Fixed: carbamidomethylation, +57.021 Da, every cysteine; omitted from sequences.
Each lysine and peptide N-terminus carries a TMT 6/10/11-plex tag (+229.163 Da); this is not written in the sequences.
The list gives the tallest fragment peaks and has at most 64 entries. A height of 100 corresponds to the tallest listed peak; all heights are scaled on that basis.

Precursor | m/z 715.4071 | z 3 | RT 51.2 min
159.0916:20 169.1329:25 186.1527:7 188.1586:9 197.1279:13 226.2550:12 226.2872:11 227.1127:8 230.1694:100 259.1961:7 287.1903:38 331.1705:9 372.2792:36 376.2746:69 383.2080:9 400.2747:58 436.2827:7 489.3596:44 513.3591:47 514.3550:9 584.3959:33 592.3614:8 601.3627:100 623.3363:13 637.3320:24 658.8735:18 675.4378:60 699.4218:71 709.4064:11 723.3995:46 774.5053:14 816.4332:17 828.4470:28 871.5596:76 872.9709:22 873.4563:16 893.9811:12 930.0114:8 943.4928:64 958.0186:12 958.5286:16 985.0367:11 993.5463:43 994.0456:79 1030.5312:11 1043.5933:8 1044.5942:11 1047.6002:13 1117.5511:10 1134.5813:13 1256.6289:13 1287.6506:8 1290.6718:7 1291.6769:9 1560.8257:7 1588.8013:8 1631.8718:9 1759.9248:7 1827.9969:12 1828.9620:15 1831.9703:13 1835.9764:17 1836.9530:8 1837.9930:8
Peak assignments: [(376.2746, "y1+ +K"), (489.3596, "y2+ +L"), (675.4378, "y3+ +W"), (774.5053, "y4+ +V"), (871.5596, "y5+ +P"), (436.2827, "y5++"), (601.3627, "y8++ +SSR"), (658.8735, "y9++ +D"), (723.3995, "y10++ +E"), (1560.8257, "y11+ +D"), (816.4332, "y12++ +A"), (872.9709, "y13++ +L"), (287.1903, "b1+ +G"), (400.2747, "b2+ +I"), (513.3591, "b3+ +L"), (584.3959, "b4+ +A"), (699.4218, "b5+ +D"), (943.4928, "b7+ +ED"), (1030.5312, "b8+ +S"), (1117.5511, "b9+ +S"), (637.3320, "b10++ +R"), (592.3614, "y8-H2O++"), (1256.6289, "b10-NH3+"), (259.1961, "a1+"), (372.2792, "a2+"), (709.4064, "parent-H2O+++"), (169.1329, "int PV-CO"), (197.1279, "int PV"), (331.1705, "int SSR"), (383.2080, "int PVW"), (159.0916, "imm(W)"), (230.1694, "cleaved tag")]
Peptide: GILADEDSSRPVWLK
How sure: firm, 99%
Competing matches: none close
Modified residues: only the fixed ones
Calculated monoisotopic mass: 2143.2043 Da
Explained intensity: 70%
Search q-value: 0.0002
Protein: Fatty acid synthase (FASN, P49327)
Position in protein: 1430-1444
Organism: Homo sapiens
Observed mass: 2143.199 Da

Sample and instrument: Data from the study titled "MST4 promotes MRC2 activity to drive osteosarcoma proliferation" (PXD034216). Source species: Homo sapiens. The proteins had been digested by trypsin. Acquired on Orbitrap Fusion with HCD.